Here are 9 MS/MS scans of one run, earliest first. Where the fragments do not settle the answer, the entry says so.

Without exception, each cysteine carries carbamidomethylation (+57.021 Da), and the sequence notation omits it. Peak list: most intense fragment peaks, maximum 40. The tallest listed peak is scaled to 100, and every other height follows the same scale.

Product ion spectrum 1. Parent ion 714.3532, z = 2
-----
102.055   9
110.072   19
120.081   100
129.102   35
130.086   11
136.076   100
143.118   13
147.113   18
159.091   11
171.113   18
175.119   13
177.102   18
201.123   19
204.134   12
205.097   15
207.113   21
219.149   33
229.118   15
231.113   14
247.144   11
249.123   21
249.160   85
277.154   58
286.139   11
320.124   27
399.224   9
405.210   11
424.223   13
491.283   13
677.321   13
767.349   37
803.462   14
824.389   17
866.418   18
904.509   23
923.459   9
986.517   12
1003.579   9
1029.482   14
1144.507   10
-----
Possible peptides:
1) GFDLAVFGSGASGNK at M+1 (0.99)
PTMs: none
Explained intensity: 30%
Backbone bonds with an ion: 7 of 14
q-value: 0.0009
Assignments: immonium F (120.081); y_1-H2O+ (129.102); b_3+ (320.124); y_1+ (147.113); a_2+ (177.102); y_9+ (824.389); b_2+ (205.097); y_8+ (677.321); y_4+ (405.210); y_1-NH3+ (130.086); y_10+ (923.459); int DLAV (399.224)

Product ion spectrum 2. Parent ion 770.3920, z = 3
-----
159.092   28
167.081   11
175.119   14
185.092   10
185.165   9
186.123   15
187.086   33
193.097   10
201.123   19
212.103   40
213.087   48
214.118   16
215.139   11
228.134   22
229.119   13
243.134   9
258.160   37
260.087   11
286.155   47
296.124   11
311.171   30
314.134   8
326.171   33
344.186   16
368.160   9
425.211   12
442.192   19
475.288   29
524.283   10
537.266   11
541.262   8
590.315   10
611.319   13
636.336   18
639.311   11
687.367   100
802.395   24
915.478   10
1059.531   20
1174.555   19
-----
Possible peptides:
1) VWPDLPNVNVDGSLDPDTQVK at M+1 (0.85)
PTMs: none
Explained intensity: 87%
Backbone bonds with an ion: 9 of 20
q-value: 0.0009
Assignments: y_6+ (687.367); int PD (213.087); b_2+ (286.155); int PN (212.103); a_2+ (258.160); int PDL (326.171); int PNV (311.171); y_4+ (475.288); immonium W (159.092); y_7+ (802.395); int QV (228.134); y_10+ (1059.531); int PDTQ (442.192); y_11+ (1174.555); int SL (201.123); int PDLPNV (636.336); y_6++ (344.186); int NV (214.118); int NV-CO (186.123); b_5+ (611.319); int DL (229.119); int PNVN (425.211); int PNVNVD (639.311); int PDLPN (537.266); int DGS (260.087); int PDT-H2O (296.124); int PD-CO (185.092); y_8+ (915.478); y_5+ (590.315); int PNVNV (524.283); int PDT (314.134); int PDTQV (541.262)

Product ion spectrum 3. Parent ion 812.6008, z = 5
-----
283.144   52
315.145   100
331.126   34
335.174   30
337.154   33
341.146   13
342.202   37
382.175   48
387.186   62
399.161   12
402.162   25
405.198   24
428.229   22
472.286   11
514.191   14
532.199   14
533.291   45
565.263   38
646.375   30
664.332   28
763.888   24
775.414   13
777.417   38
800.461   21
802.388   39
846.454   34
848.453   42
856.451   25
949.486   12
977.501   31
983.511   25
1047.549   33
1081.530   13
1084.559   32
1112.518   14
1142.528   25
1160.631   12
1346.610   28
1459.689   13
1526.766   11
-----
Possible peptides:
1) YAFYTRPQDGFIDTGSGGGIGWALVDDITHAEIKEEK at M+2 (0.90)
PTMs: none
Explained intensity: 54%
Backbone bonds with an ion: 14 of 36
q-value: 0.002
Assignments: int GWA (315.145); y_3-H2O+ (387.186); b_3+ (382.175); y_4+ (533.291); b_6+ (802.388); y_7+ (846.454); y_9+ (1084.559); y_17++ (977.501); y_5+ (646.375); b_11+ (1346.610); y_8+ (983.511); b_9+ (1142.528); y_3+ (405.198); y_13++ (763.888); int IGWA (428.229); int PQD (341.146); b_12+ (1459.689); y_6+ (775.414); y_13+ (1526.766)

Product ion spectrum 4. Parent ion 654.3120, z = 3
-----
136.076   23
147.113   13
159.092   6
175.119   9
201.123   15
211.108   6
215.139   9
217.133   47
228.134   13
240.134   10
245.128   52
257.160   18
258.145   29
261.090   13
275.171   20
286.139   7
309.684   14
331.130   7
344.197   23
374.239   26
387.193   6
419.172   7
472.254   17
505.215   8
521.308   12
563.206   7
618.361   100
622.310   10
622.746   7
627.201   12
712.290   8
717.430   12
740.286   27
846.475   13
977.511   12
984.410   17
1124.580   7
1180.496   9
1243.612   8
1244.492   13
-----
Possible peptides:
1) GDM[Oxidation]GVEIPFMEVPFVQK with a sodium ion in place of a proton (+21.982 Da) (unlocalised) (0.90)
Assignments: y_5+ (618.361); int PF (245.128); int PF-CO (217.133); y_2-NH3+ (258.145); b_7+ (740.286); y_3+ (374.239); int VPF (344.197); y_2+ (275.171); y_2-H2O+ (257.160); b_9+ (984.410); int PFVQ (472.254); y_5++ (309.684); y_7+ (846.475); b_11+ (1244.492); int VQ (228.134); int ME (261.090); y_1+ (147.113); y_6+ (717.430); y_4+ (521.308); y_8+ (977.511); b_6+ (627.201); b_11-CH4SO+ (1180.496); a_7+ (712.290); b_6-CH4SO+ (563.206); y_9+ (1124.580)

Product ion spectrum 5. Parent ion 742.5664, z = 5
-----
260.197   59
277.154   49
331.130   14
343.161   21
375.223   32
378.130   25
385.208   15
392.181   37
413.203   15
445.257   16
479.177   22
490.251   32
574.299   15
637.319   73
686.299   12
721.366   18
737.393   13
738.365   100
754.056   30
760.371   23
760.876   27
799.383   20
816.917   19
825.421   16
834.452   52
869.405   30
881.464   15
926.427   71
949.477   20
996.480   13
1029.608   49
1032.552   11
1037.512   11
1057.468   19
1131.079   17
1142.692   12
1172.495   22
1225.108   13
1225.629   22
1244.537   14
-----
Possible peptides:
1) YLDPPLHEFLPTKDEDIKELAADMGMTFDDLK at M+1 (0.90)
PTMs: none
Explained intensity: 64%
Backbone bonds with an ion: 12 of 31
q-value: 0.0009
Assignments: y_6+ (738.365); y_5+ (637.319); y_8+ (926.427); y_2+ (260.197); b_2+ (277.154); b_3+ (392.181); y_3+ (375.223); y_4+ (490.251); y_7+ (869.405); int FDD (378.130); int TFDD (479.177); y_10+ (1172.495); b_10+ (1225.629); y_9+ (1057.468); int PPLHEF (721.366); int PPLH (445.257); b_14-NH3++ (825.421); int PPLHE (574.299); int ELAA (385.208); int PLHEFL (737.393); int PTKDED (686.299)

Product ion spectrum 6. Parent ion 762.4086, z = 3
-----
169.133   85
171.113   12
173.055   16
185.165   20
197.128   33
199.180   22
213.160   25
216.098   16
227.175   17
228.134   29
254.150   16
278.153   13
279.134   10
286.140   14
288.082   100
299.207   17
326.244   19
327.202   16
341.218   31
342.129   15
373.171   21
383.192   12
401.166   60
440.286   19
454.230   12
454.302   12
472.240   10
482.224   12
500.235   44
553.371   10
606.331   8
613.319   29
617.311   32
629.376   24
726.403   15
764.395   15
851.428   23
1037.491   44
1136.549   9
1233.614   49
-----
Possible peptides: unassigned

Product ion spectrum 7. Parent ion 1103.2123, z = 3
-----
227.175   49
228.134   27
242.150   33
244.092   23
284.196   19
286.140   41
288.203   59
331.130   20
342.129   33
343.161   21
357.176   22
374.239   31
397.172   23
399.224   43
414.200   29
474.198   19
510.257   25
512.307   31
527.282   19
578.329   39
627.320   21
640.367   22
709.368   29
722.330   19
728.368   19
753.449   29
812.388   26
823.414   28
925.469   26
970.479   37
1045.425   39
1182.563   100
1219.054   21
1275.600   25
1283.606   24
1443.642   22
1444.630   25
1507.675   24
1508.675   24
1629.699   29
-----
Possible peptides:
1) LLLQDGLPVGTAGSQNLGECTPDFNMGFNLK at M+1 (0.80)
2) LLLQDGLPVGTAGSQN[Deamidated]LGECTPDFNMGFNLK (0.05)
Assignments, taking the likeliest candidate: y_10+ (1182.563); b_2+ (227.175); int DGL (286.140); y_5+ (578.329); y_8+ (970.479); y_3+ (374.239); y_6+ (709.368); y_14+ (1629.699); int LQDG (414.200); b_7+ (753.449); y_7+ (823.414); y_11+ (1283.606); int LQD (357.176); b_6+ (640.367); y_12+ (1443.642); y_12++ (722.330); int PDFN (474.198)

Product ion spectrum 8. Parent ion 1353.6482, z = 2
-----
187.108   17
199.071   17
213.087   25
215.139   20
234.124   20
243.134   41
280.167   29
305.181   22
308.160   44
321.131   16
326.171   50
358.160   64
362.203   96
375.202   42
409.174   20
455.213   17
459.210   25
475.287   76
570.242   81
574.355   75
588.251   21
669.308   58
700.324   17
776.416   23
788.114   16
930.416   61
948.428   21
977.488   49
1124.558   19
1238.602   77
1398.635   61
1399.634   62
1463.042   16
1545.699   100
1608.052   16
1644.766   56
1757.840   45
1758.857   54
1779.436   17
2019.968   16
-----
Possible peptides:
1) ETLEDVNFIVFCGGFSNSDVLGSAK at M+1 (0.99)
PTMs: only the fixed ones
Explained intensity: 84%
Backbone bonds with an ion: 13 of 24
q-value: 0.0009
Assignments: y_15+ (1545.699); y_4+ (362.203); b_5-H2O+ (570.242); y_13+ (1238.602); y_5+ (475.287); y_6+ (574.355); int LED (358.160); y_14+ iso1 (1399.634); y_14+ (1398.635); b_8-H2O+ (930.416); b_6-H2O+ (669.308); y_16+ (1644.766); y_17+ iso1 (1758.857); b_3-H2O+ (326.171); y_10+ (977.488); y_17+ (1757.840); int NFI (375.202); int LE (243.134); b_2-H2O+ (213.087); int TLED (459.210); y_8+ (776.416); y_3+ (305.181); b_5+ (588.251); b_8+ (948.428); int TL (215.139); y_11+ (1124.558); b_4-H2O+ (455.213)

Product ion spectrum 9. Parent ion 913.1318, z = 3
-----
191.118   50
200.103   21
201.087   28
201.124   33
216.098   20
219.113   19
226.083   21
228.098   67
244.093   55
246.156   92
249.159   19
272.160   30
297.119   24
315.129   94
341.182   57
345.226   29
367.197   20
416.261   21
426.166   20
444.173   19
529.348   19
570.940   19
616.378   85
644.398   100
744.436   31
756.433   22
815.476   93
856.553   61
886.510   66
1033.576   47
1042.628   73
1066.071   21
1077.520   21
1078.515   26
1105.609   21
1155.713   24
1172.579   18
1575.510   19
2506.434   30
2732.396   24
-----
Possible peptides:
1) TGLTIDDMDLIEANEAFAAQSIAVAR at M+2 (0.85)
PTMs: none
Explained intensity: 42%
Backbone bonds with an ion: 10 of 25
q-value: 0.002
Protein: Acetyl-CoA acetyltransferase (thlA, A0A0M6X0J3)
Location: 305-330
Assignments: int EAN (315.129); y_8+ (815.476); y_2+ (246.156); y_6+ (616.378); y_9+ (886.510); y_10+ (1033.576); y_7+ (744.436); b_3+ (272.160); y_3+ (345.226); int EAN-H2O (297.119); y_4+ (416.261); y_5+ (529.348); int EANE (444.173)

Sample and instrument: Protease: trypsin. Setup: Q Exactive, HCD.